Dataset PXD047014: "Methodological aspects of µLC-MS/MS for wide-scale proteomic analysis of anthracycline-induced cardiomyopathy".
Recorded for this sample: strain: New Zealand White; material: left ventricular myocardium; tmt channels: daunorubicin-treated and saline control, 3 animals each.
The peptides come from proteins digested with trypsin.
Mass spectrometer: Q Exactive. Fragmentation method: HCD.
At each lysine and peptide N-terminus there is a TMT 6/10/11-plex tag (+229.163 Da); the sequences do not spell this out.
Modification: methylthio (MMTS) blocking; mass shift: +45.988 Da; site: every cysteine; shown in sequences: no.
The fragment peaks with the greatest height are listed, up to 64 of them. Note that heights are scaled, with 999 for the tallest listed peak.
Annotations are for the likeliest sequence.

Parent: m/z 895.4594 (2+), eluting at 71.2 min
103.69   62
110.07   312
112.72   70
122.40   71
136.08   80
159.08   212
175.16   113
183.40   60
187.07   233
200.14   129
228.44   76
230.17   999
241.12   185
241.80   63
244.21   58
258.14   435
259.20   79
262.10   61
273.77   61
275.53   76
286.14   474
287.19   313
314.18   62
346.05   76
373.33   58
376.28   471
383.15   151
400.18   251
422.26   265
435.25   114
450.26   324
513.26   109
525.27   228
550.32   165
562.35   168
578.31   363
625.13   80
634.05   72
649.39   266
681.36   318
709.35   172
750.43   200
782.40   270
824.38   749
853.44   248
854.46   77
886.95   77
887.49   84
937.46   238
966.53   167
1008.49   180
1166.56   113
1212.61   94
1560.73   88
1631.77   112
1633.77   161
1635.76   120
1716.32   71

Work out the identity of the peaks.
376.28  y1
525.27  y2
681.36  y4
782.40  y5
853.44  y6
966.53  y7
1212.61  y9
287.19  b1
450.26  b2
578.31  b3
709.35  b4
824.38  b5
937.46  b6
1008.49  b7
1166.56  b9
259.20  a1
422.26  a2
550.32  a3
886.95  precursor-NH3++
159.08  TG internal
258.14  TGV internal
136.08  Imm-Y
230.17  cleaved tag

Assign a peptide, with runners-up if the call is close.
  GYQMDLATGVCK (near certain)

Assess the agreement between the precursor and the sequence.
m/z calculated: 895.4562. Resulting error: +3.6 ppm.

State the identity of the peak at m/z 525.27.
The peak at m/z 525.27 is the ion y2, which here means the last 2 residues (CK), charge 1+.

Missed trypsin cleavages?
Count: 0.

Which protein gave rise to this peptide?
Very low-density lipoprotein receptor (VLDLR, P35953), residues 424 to 435.